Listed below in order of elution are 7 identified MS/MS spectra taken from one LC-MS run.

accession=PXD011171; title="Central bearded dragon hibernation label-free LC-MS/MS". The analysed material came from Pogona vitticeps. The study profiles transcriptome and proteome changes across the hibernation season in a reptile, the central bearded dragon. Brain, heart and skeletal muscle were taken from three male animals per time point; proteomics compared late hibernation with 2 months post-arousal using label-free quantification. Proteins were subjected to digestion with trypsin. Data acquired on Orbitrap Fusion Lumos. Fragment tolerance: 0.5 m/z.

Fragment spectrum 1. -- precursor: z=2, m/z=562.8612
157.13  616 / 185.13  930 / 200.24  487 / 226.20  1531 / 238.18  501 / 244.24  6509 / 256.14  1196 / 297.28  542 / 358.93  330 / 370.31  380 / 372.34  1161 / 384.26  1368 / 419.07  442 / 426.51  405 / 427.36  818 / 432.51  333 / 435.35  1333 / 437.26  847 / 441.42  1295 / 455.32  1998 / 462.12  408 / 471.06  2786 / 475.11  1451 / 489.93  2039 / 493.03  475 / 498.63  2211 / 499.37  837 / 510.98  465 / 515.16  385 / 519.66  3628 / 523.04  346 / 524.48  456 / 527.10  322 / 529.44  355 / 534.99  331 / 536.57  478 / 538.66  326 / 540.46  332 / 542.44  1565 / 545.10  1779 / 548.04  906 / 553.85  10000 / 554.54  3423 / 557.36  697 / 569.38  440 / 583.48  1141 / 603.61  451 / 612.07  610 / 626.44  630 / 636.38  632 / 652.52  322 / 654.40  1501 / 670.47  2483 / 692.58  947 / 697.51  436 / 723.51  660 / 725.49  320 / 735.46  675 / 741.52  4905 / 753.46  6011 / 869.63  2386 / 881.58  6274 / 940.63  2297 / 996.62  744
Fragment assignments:
244.24 → y2 +PK
372.34 → y3 +K
542.44 → y5 +AV
670.47 → y6 +K
741.52 → y7 +A
869.63 → y8 +K
435.35 → y8++
940.63 → y9 +A
471.06 → y9++
519.66 → y10++ +P
185.13 → b2 +SP
256.14 → b3 +A
384.26 → b4 +K
455.32 → b5 +A
583.48 → b6 +K
654.40 → b7 +A
753.46 → b8 +V
881.58 → b9 +K
441.42 → b9++
489.93 → b10++ +P
226.20 → y2-H2O
723.51 → y7-H2O
238.18 → b3-H2O
437.26 → b5-H2O
636.38 → b7-H2O
735.46 → b8-H2O
157.13 → a2
626.44 → a7
725.49 → a8
553.85 → precursor-H2O++
Assignment: SPAKAKAVKPK
Estimated confidence: confident
Mods: none; Chemical formula: C51H93N15O13; Residues whose order the peaks leave open: none

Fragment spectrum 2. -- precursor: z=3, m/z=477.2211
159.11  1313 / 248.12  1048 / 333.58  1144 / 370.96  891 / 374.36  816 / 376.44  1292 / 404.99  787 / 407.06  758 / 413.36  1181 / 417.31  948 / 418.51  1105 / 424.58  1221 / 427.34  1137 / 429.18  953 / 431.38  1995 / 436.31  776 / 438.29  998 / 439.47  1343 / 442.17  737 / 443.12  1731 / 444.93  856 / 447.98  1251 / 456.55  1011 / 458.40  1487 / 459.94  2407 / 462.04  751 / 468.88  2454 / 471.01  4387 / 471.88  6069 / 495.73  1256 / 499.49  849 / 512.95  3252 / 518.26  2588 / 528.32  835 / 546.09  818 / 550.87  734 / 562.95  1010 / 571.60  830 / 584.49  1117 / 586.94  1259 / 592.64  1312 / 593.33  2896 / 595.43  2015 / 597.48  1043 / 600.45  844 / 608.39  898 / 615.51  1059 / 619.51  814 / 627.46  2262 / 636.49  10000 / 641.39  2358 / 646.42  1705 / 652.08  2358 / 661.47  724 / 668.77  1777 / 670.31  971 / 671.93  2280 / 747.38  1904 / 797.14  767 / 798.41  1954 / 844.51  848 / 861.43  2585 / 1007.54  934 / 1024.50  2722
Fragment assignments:
417.31 → y3 +NQR
518.26 → y4 +T
646.42 → y5 +K
747.38 → y6 +T
374.36 → y6++
861.43 → y7 +N
431.38 → y7++
1024.50 → y8 +Y
512.95 → y8++
636.49 → y10++ +SC[Carbamidomethyl]
671.93 → y11++ +A
159.11 → b2 +SA
471.01 → precursor-H2O+++
Assignment: SASC[Carbamidomethyl]YNTKTNQR
Estimated confidence: confident
Mods: carbamidomethylation on C4; Chemical formula: C56H92N20O22S; Residues whose order the peaks leave open: S3-C4, N10-R12

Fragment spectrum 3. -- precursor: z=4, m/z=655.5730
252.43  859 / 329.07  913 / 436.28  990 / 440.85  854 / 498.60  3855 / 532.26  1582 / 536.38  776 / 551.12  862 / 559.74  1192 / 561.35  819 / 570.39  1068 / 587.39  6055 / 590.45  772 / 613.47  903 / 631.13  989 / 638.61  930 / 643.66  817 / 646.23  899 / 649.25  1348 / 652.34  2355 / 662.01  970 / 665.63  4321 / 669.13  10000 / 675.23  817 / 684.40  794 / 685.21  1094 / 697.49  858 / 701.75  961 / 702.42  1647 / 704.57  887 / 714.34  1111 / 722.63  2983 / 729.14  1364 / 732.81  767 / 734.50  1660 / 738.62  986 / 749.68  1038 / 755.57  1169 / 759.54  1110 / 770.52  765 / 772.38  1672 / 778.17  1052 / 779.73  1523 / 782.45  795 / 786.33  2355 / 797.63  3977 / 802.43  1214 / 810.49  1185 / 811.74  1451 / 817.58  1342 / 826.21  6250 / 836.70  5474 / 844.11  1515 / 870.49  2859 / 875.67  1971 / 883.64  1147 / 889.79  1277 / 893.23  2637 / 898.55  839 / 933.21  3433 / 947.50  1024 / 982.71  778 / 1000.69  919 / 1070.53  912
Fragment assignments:
702.42 → y6
947.50 → y8 +NM
797.63 → y13++
826.21 → y14++ +G
875.67 → y15++ +V
933.21 → y16++ +D
982.71 → y17++ +V
755.57 → b8
870.49 → b9 +D
836.70 → b16++
570.39 → y5-H2O
Assignment: SQKTGGPVDVGPEYEKNMNEQIAK
Estimated confidence: confident
Mods: none; Chemical formula: C111H179N31O40S; Residues whose order the peaks leave open: S1-P7, P12-K16, N17-M18, N19-K24

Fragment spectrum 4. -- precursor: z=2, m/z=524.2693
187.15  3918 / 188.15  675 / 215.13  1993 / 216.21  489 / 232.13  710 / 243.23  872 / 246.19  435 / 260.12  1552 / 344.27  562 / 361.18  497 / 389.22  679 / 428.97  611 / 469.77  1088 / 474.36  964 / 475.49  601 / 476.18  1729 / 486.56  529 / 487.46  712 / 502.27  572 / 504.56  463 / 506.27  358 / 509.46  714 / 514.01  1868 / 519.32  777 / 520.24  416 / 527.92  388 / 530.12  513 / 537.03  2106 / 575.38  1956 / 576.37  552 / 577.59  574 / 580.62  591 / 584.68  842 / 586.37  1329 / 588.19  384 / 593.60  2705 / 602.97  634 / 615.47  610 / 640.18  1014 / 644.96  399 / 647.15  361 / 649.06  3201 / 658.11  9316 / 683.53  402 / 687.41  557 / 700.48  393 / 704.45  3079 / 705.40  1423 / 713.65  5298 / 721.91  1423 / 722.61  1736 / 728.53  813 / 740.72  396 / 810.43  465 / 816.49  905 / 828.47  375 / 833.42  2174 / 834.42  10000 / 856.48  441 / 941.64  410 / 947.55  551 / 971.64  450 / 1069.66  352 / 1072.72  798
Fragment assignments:
232.13 → y2 +GR
361.18 → y3 +E
474.36 → y4 +L
575.38 → y5 +T
704.45 → y6 +E
833.42 → y7 +E
816.49 → b7
187.15 → a2
215.13 → b2 or y2-NH3
576.37 → y5 13C
705.40 → y6 13C
Assignment: TLEETLEGR
Estimated confidence: confident
Mods: none; Chemical formula: C43H74N12O18; Residues whose order the peaks leave open: T1-L2, G8-R9

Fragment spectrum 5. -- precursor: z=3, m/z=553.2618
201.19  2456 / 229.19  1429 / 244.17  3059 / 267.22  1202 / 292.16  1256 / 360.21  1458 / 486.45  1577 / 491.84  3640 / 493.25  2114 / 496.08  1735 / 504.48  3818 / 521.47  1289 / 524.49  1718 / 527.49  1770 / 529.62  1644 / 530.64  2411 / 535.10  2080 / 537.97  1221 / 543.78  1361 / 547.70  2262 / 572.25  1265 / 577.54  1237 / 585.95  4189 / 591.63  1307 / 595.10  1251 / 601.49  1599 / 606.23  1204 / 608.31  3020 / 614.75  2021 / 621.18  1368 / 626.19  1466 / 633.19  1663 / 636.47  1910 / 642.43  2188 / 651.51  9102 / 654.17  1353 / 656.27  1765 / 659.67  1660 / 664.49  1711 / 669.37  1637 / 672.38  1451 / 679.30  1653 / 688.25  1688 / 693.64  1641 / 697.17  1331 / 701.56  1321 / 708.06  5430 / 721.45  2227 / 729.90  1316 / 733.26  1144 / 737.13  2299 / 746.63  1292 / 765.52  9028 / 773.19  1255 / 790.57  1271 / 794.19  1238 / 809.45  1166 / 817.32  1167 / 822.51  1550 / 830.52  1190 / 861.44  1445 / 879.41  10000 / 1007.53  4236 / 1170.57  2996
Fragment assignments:
493.25 → y3 +C[Carbamidomethyl]WK
608.31 → y4 +D
721.45 → y5 +I
822.51 → y6 +T
879.41 → y7 +G
1007.53 → y8 +K
504.48 → y8++
1170.57 → y9 +Y
585.95 → y9++
651.51 → y10++ +M
708.06 → y11++ +I
765.52 → y12++ +D
244.17 → b3 +GAD
861.44 → y7-H2O
Assignment: GADIMYKGTIDC[Carbamidomethyl]WK
Estimated confidence: confident
Mods: carbamidomethylation on C12; Chemical formula: C73H112N18O22S2; Residues whose order the peaks leave open: G1-A2, C12-K14

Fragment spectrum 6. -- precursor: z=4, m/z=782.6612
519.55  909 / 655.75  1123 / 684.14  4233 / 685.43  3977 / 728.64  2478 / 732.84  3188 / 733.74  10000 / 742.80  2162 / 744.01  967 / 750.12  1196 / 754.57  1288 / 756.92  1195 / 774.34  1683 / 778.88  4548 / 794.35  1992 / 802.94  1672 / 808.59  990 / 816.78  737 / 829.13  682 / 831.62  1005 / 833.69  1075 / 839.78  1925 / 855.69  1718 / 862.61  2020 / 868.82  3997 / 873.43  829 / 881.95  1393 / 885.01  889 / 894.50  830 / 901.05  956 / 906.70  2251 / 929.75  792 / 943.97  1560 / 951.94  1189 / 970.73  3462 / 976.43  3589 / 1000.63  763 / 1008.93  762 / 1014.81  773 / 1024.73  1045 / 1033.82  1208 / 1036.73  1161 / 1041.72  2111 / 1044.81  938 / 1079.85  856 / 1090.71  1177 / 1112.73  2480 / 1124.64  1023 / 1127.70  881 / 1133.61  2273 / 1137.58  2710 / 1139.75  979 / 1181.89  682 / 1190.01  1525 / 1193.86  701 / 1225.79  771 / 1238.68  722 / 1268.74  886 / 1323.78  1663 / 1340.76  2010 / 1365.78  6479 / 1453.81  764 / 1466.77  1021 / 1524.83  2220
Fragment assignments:
855.69 → y7
970.73 → y8 +D
1041.72 → y9 +A
1112.73 → y10 +A
1268.74 → y12 +GV
1365.78 → y13 +P
1466.77 → y14 +T
733.74 → y14++
894.50 → y17++ +IAH
1033.82 → y19++ +YD
1133.61 → y21++ +SL
839.78 → y23+++ +HL
868.82 → y24+++ +S
976.43 → y27+++ +PLI
862.61 → b8
1225.79 → b11 +SLY
1340.76 → b12 +D
1453.81 → b13 +I
1524.83 → b14 +A
831.62 → b15++ +H
881.95 → b16++ +T
1008.93 → b19++ +PGV
1079.85 → b21++ +AA
1137.58 → b22++ +D
829.13 → y16-H2O++
1323.78 → b12-NH3
951.94 → b27+++ or y18++
1024.73 → y9-NH3 or y19-H2O++
Assignment: NSPLISHLSLYDIAHTPGVAADLSHIETR
Estimated confidence: confident
Mods: none; Chemical formula: C138H219N39O44; Residues whose order the peaks leave open: N1-S2, P3-I5, H7-L8, S9-L10, G18-V19, L23-R29

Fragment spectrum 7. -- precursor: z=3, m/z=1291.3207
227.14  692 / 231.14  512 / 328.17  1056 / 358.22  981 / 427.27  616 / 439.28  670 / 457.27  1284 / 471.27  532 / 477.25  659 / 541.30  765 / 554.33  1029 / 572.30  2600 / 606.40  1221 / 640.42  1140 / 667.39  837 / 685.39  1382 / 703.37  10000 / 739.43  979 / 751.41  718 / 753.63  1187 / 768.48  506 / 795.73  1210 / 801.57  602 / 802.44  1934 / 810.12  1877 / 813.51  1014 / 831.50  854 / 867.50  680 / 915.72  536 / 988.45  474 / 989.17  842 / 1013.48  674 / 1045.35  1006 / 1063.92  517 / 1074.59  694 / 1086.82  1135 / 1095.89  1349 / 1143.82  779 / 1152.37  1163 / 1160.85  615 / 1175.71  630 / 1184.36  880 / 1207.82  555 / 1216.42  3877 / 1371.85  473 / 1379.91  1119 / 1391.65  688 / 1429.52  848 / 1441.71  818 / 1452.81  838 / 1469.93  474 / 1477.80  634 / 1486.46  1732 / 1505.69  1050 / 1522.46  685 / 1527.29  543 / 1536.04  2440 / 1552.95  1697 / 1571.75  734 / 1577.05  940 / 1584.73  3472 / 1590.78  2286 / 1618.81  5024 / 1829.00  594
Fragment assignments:
477.25 → y4
802.44 → y7 +VPE
1441.71 → y13
831.50 → b7
1074.59 → b9 +GW
1175.71 → b10 +T
1391.65 → b12 +SE
1505.69 → b13 +N
753.63 → b13++
1618.81 → b14 +I
810.12 → b14++
1829.00 → b16 +PI
988.45 → b17++ +M[Oxidation]
1045.35 → b18++ +I
1095.89 → b19++ +T
1152.37 → b20++ +I
768.48 → b20+++
1216.42 → b21++ +Q
1379.91 → b24++ +PTE
1429.52 → b25++ +V
1486.46 → b26++ +N
1536.04 → b27++ +V
358.22 → y3-H2O
813.51 → b7-H2O
1086.82 → b19-H2O++
1590.78 → a14
606.40 → b5 or y5
685.39 → b6-H2O or y6-H2O
703.37 → y6 or b6
Assignment: SFNRTPKGWTSENIPIM[Oxidation]ITIQPTEVNVVPETEDL
Estimated confidence: confident
Mods: oxidation on M17; Chemical formula: C171H271N43O57S; Residues whose order the peaks leave open: S1-K7, G8-W9, S11-E12, P15-I16, P22-E24, V28-E30, T31-L34